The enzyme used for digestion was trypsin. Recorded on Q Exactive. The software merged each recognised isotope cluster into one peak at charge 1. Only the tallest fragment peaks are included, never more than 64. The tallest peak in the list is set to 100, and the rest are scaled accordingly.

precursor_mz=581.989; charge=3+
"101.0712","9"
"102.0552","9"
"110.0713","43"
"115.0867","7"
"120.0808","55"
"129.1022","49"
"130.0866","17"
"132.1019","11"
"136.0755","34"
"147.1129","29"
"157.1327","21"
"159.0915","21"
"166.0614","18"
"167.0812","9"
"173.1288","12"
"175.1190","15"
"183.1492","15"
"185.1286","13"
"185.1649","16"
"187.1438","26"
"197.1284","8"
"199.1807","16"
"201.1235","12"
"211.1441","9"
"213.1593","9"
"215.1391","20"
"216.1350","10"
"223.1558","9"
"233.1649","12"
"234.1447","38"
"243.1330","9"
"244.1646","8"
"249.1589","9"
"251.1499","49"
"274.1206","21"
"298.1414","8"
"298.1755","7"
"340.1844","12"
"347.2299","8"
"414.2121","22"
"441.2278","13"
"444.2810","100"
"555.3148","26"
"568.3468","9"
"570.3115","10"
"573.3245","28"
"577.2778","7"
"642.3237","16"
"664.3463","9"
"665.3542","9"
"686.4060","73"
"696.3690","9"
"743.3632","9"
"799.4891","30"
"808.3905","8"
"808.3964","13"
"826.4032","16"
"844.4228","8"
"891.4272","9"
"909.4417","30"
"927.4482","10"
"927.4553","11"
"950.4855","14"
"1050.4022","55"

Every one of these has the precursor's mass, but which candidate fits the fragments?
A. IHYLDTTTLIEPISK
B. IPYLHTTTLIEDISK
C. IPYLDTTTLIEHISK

The answer is A, IHYLDTTTLIEPISK. Per candidate, the matched b and y ions number 12 for A, 4 for B and 4 for C.

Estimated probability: 99%
What each peak is: 102.0552 is imm(E); 110.0713 is imm(H); 129.1022 is y1-H2O; 130.0866 is y1-NH3; 136.0755 is imm(Y); 147.1129 is y1; 173.1288 is int. IS-CO; 183.1492 is int. PI-CO; 187.1438 is int. TL-CO; 197.1284 is int. TL-H2O; 201.1235 is int. IS; 211.1441 is int. PI; 215.1391 is int. TL; 216.1350 is y2-H2O; 223.1558 is a2; 234.1447 is y2; 243.1330 is int. IE; 251.1499 is b2; 298.1755 is int. PIS; 340.1844 is int. IEP; 347.2299 is y3; 414.2121 is b3; 444.2810 is y4; 555.3148 is y5-H2O; 573.3245 is y5; 642.3237 is b5; 686.4060 is y6; 743.3632 is b6; 799.4891 is y7; 826.4032 is b7-H2O; 844.4228 is b7; 927.4553 is b8-H2O